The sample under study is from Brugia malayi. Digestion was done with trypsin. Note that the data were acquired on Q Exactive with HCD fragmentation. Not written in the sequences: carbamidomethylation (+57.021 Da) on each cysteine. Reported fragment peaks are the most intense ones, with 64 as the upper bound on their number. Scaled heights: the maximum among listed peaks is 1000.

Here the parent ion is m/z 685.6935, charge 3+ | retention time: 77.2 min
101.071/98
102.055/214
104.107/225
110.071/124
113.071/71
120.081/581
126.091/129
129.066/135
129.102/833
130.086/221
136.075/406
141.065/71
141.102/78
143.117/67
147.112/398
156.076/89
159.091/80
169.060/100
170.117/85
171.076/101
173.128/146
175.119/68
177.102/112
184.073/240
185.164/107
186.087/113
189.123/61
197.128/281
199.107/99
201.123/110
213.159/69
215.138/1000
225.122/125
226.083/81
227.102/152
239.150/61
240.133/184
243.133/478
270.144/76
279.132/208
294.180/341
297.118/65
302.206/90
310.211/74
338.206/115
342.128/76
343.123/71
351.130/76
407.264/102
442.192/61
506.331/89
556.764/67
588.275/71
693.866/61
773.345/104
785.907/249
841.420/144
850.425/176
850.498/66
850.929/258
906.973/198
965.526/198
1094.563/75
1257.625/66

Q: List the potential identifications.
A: ELLEGQKYEN[Deamidated]GSTVVIFK
P(correct): 0.99

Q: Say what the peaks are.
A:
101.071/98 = Imm-Q
102.055/214 = a1+
104.107/225 = ?
110.071/124 = ?
113.071/71 = ?
120.081/581 = Imm-F
126.091/129 = ?
129.066/135 = ?
129.102/833 = y1-H2O+
130.086/221 = y1-NH3+
136.075/406 = Imm-Y
141.065/71 = ?
141.102/78 = ?
143.117/67 = ?
147.112/398 = y1+
156.076/89 = ?
159.091/80 = ?
169.060/100 = ?
170.117/85 = ?
171.076/101 = ?
173.128/146 = int(TV-CO)
175.119/68 = ?
177.102/112 = ?
184.073/240 = ?
185.164/107 = int(VI-CO)
186.087/113 = int(GQ)
189.123/61 = ?
197.128/281 = ?
199.107/99 = ?
201.123/110 = int(TV)
213.159/69 = int(VI)
215.138/1000 = a2+
225.122/125 = b2-H2O+
226.083/81 = ?
227.102/152 = ?
239.150/61 = ?
240.133/184 = ?
243.133/478 = b2+
270.144/76 = ?
279.132/208 = ?
294.180/341 = y2+
297.118/65 = ?
302.206/90 = ?
310.211/74 = ?
338.206/115 = b3-H2O+
342.128/76 = ?
343.123/71 = ?
351.130/76 = ?
407.264/102 = y3+
442.192/61 = ?
506.331/89 = y4+
556.764/67 = ?
588.275/71 = ?
693.866/61 = ?
773.345/104 = ?
785.907/249 = y14++
841.420/144 = y15-H2O++
850.425/176 = y15++
850.498/66 = y8+
850.929/258 = y15++ isotope
906.973/198 = y16++
965.526/198 = y9+
1094.563/75 = y10+
1257.625/66 = y11+

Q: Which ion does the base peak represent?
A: At m/z 215.138 the ion is a2+, which denotes the first 2 residues (EL), charge 1+, minus CO.

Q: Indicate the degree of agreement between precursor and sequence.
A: The computed m/z is 685.6930; the error is therefore +0.7 ppm.